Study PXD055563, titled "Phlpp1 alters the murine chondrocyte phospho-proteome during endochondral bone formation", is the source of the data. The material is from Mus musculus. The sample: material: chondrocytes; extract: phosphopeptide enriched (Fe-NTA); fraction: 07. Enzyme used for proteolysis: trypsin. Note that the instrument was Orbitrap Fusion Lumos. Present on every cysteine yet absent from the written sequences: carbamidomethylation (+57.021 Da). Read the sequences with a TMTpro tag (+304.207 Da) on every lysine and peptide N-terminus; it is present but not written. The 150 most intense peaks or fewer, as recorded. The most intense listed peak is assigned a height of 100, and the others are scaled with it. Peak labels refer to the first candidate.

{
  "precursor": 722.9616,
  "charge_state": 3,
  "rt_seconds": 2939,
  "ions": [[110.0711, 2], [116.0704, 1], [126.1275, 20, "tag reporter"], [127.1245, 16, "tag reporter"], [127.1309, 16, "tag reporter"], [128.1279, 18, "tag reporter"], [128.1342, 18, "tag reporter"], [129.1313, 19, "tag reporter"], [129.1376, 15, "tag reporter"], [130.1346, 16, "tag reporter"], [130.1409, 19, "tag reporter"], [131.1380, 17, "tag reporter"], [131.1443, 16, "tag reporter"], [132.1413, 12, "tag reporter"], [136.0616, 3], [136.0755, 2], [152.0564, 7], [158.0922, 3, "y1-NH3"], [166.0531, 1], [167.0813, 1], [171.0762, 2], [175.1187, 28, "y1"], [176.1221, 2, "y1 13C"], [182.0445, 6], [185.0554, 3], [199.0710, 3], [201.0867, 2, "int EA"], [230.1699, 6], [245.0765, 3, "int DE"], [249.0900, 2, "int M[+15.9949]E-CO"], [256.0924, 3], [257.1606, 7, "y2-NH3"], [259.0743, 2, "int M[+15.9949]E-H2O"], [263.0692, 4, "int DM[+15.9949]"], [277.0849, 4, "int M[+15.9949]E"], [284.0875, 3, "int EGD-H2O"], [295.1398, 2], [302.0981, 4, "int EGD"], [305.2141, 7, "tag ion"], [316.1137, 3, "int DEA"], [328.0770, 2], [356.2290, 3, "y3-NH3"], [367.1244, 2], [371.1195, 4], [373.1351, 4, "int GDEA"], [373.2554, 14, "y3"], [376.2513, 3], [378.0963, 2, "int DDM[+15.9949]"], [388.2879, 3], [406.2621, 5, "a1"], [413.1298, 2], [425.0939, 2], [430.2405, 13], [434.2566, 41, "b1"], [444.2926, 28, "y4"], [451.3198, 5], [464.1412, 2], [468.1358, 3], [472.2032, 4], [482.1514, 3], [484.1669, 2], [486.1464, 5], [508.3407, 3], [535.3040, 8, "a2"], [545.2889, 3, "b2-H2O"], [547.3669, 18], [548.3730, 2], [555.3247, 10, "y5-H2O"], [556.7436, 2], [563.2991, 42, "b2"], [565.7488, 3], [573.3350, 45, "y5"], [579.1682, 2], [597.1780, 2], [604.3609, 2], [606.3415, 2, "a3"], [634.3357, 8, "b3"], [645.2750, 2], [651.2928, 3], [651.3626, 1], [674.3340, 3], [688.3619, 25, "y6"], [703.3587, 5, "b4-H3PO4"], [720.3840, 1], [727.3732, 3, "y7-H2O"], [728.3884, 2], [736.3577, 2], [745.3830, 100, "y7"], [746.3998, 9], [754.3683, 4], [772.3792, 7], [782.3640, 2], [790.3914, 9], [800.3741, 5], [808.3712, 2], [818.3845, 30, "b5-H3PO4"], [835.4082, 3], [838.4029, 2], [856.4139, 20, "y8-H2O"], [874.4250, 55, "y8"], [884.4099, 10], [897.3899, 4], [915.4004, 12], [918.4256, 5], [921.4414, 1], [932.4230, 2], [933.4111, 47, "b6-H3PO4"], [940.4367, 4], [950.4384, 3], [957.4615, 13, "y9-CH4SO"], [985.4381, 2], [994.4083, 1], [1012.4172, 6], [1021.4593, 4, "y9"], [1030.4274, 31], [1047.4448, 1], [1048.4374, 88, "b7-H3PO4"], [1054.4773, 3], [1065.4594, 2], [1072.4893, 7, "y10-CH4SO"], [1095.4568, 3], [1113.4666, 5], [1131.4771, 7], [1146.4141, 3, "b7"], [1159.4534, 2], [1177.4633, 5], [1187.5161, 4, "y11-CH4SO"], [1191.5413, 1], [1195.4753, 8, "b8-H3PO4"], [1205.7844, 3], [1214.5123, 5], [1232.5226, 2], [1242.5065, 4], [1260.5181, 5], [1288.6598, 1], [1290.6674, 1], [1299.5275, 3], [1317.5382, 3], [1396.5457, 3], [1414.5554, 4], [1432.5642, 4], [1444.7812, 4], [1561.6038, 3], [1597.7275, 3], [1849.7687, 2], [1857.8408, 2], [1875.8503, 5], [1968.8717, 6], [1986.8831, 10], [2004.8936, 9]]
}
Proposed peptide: EEAS[+79.9663]DDDM[+15.9949]EGDEAVVR
ID confidence: firm
PTMs: phosphorylation on S4 and oxidation on M8; Formula: C76[13C]7H133N20[15N]2O41PS; Mass error: -0.1 ppm; Bonds covered: 11 of 15; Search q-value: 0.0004; Neutral mass: 2165.863 Da; Stretches of unproven order: S4-D7